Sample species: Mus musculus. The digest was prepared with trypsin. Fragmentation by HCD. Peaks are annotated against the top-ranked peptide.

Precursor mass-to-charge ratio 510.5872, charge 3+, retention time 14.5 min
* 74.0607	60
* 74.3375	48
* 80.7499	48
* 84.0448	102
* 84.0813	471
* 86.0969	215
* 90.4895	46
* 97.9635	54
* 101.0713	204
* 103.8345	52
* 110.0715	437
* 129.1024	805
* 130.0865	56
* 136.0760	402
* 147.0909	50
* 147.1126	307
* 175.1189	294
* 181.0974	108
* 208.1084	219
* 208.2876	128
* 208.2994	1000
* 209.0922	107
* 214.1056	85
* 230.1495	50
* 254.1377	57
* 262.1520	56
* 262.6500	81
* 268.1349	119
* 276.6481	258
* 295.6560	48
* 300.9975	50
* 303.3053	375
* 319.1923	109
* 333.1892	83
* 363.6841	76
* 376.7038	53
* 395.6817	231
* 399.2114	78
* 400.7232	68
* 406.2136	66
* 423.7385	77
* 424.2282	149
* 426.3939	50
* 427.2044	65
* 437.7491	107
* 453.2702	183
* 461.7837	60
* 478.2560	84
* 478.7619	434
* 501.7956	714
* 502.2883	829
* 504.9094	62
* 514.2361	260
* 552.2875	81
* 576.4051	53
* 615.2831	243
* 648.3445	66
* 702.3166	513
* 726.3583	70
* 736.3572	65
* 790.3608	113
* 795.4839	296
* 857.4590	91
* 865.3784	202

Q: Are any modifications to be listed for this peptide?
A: No, nothing to report.

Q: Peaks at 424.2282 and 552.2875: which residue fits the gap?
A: Difference 128.0593, in line with glutamine (Q) (residue mass 128.0586).

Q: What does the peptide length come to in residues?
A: Residue count: 13.

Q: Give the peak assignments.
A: y1 at 175.12, y3 at 427.20, y3²⁺ at 214.11, y4 at 514.24, y5 at 615.28, y6 at 702.32, y7 at 865.38, b4 at 424.23, b5 at 552.29, b5²⁺ at 276.65, b6²⁺ at 333.19, b5-NH3²⁺ at 268.13, b6-NH3 at 648.34, prec-NH3³⁺ at 504.91, Imm-T at 74.06, Imm-Q-NH3 at 84.04, Imm-K-NH3 at 84.08, Imm-L/I at 86.10, Imm-Q at 101.07, Imm-H at 110.07, Imm-Y at 136.08

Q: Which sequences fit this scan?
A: KGTHQLYSTSHDR (almost certain, 99%)

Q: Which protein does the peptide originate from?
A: U3 small nucleolar RNA-interacting protein 2 (Rrp9, Q91WM3), residues 251 to 263.

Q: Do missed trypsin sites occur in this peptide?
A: No cut occurred after K1, so the count is 1.